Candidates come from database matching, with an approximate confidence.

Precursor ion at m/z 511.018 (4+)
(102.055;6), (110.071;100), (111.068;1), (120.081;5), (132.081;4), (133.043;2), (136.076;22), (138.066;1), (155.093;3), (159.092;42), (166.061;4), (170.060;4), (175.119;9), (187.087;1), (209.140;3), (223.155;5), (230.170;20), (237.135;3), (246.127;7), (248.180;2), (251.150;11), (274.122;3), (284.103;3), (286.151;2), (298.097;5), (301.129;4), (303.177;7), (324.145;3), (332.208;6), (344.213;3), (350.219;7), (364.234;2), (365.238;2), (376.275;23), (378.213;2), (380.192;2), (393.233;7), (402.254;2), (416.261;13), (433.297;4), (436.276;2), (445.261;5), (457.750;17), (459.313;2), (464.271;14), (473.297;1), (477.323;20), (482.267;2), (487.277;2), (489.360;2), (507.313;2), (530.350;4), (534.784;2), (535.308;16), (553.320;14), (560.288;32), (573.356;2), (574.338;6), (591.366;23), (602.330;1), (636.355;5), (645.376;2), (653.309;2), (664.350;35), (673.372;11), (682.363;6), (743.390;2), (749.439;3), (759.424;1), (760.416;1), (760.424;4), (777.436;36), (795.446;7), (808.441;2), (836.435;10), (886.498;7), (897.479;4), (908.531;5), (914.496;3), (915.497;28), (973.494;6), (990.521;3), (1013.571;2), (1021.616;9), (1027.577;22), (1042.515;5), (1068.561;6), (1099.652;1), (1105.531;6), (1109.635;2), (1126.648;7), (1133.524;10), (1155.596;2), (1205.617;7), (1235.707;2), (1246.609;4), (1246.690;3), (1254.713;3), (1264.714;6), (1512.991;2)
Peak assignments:
175.12  y1+ +R
303.18  y2+ +Q
416.26  y3+ +L
553.32  y4+ +H
682.36  y5+ +E
795.45  y6+ +L
908.53  y7+ +L
1068.56  y8+ +C[+57.0215]
534.78  y8++
1205.62  y9+ +H
344.21  b1+ +[+229.1629]-N
445.26  b2+ +T
560.29  b3+ +D
673.37  b4+ +L
836.44  b5+ +Y
973.49  b6+ +H
1133.52  b7+ +C[+57.0215]
1246.61  b8+ +L
286.15  y2-NH3+
535.31  y4-H2O+
664.35  y5-H2O+
777.44  y6-H2O+
645.38  a4+
808.44  a5+
1105.53  a7+
223.16  internal HL-CO
246.13  internal C[+57.0215]L-CO
251.15  internal HL
274.12  internal C[+57.0215]L
298.10  internal HC[+57.0215]
301.13  internal YH
380.19  internal LEH
102.06  imm(E)
110.07  imm(H)
133.04  imm(C(cam))
136.08  imm(Y)
230.17  cleaved tag
Proposed peptide: [+229.1629]-NTDLYHC[+57.0215]LLEHLQR - 0.99
Mods: a TMT 6/10/11-plex tag on the N-terminus and carbamidomethylation on C7 | Chemical formula: C86[13C]4H142N25[15N]O26S | Calculated monoisotopic mass: 2040.0414 Da | Share of listed intensity explained: 55% | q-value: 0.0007 | Protein match: Protein POF1B (POF1B, Q8WVV4) | Protein's organism: Homo sapiens | Order not shown by the fragments: none

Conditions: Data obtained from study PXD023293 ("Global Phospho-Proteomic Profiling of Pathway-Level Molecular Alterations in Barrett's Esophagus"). In terms of species, the sample is from Homo sapiens. Sample conditions: material: esophageal biopsy; multiplexed: Barrett's esophagus, paired adjacent normal and non-Barrett's control biopsies. Proteins were digested with trypsin. The instrument in this experiment was Q Exactive HF-X. Fragment peaks have been charge-reduced to 1+ wherever their charge could be determined.